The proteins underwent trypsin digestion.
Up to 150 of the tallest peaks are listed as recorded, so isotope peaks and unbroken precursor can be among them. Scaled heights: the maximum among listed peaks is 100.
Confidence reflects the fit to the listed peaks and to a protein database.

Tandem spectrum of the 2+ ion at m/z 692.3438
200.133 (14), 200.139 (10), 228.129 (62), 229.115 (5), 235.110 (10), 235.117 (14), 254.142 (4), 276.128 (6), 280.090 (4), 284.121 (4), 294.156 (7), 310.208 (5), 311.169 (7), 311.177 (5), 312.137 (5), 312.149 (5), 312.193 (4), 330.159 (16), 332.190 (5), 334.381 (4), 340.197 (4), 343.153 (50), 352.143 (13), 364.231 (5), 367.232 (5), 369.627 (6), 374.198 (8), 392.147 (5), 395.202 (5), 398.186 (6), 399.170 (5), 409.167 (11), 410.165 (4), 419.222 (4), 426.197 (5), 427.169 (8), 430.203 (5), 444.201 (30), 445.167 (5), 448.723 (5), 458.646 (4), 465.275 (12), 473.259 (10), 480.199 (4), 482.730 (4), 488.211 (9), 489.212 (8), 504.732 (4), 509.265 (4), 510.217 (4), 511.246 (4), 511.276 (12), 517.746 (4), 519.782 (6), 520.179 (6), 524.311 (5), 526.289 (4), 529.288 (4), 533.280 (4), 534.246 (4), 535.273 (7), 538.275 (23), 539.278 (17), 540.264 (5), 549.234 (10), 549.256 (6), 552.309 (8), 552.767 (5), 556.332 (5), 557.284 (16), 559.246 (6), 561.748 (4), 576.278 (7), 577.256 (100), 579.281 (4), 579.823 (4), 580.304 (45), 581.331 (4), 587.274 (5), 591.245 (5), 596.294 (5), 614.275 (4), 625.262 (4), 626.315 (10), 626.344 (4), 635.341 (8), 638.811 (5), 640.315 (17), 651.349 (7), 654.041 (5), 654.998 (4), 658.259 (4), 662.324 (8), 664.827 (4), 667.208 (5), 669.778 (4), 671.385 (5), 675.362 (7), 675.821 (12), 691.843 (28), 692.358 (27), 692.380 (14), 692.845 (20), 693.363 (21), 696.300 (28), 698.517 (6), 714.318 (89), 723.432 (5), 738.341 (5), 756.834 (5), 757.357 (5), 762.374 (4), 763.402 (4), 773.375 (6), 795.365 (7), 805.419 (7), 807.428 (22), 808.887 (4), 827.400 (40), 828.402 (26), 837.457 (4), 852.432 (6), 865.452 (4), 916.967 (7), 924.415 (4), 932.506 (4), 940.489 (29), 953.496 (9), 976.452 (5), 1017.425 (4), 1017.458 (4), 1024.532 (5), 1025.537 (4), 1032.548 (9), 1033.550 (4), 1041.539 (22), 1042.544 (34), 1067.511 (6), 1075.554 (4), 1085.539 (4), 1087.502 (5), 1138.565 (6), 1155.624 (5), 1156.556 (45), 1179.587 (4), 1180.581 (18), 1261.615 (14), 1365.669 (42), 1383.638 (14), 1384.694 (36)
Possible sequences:
1) NLDTLLHPQFDA (99%)
Elemental formula: C62H94N16O20 | Error: -7.2 ppm | Bond coverage: 9 of 11 | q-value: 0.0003
Fragment matches: 200.14 a2; 228.13 b2; 343.15 b3; 352.14 y3; 364.23 int(LLH); 426.20 b4-H2O; 444.20 b4; 480.20 y4; 488.21 int(PQFD); 540.26 b5-NH3; 557.28 b5; 559.25 y5-H2O; 577.26 y5; 626.32 y11-H2O 2+; 638.81 b11-H2O 2+; 696.30 y6-H2O; 714.32 y6; 807.43 b7; 827.40 y7; 828.40 y7 iso1; 940.49 y8; 1032.55 b9; 1033.55 b9 iso1; 1041.54 y9; 1138.57 y10-H2O; 1156.56 y10; 1179.59 b10